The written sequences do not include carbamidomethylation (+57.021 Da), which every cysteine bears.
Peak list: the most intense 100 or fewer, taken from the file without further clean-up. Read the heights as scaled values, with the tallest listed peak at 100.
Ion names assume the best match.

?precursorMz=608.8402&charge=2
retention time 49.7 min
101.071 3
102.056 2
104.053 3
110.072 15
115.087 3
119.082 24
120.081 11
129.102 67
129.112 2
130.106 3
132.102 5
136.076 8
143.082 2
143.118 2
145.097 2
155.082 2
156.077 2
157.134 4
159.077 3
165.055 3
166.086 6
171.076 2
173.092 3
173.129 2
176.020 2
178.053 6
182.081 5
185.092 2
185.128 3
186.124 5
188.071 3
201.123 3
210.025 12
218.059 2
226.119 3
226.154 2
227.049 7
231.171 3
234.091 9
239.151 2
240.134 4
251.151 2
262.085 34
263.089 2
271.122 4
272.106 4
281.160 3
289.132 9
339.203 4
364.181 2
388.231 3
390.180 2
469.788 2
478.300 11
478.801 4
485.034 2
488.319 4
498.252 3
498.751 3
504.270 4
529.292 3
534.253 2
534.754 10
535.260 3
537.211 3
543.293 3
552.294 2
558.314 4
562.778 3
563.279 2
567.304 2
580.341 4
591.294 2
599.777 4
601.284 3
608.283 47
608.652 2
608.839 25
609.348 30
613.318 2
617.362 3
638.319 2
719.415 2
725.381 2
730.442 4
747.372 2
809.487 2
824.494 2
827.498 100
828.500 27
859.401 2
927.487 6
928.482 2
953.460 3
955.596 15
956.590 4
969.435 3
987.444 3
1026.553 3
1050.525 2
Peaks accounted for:
mz,ion
102.06,imm. E
129.11,imm. R
132.10,y(1)
234.09,a(2)
262.09,b(2)
263.09,b(2) iso1
390.18,b(3)
469.79,y(8)-NH3++
478.30,y(8)++
478.80,y(8)++ iso1
488.32,y(4)
543.29,b(9)++
558.31,y(9)++
608.84,precursor++
617.36,y(5)
730.44,y(6)
809.49,y(7)-H2O
827.50,y(7)
828.50,y(7) iso1
955.60,y(8)
Proposed sequence: TCKPLERSLL (secure)
Modified residues: only the fixed ones
Theoretical neutral mass: 1215.6645 Da
Precursor mass error: +1.1 ppm
Explained intensity: 37%

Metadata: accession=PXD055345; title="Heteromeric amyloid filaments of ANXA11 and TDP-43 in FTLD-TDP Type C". organism=Homo sapiens. Sample details: material: prefrontal cortex, sarkosyl-insoluble filament extract; clinical group: FTLD-TDP type C; extract: sarkosyl-insoluble, chymotrypsin digest; fraction: 3. Proteins were cut into peptides with chymotrypsin. For these measurements the instrument was Q Exactive Plus and fragmentation was done by HCD.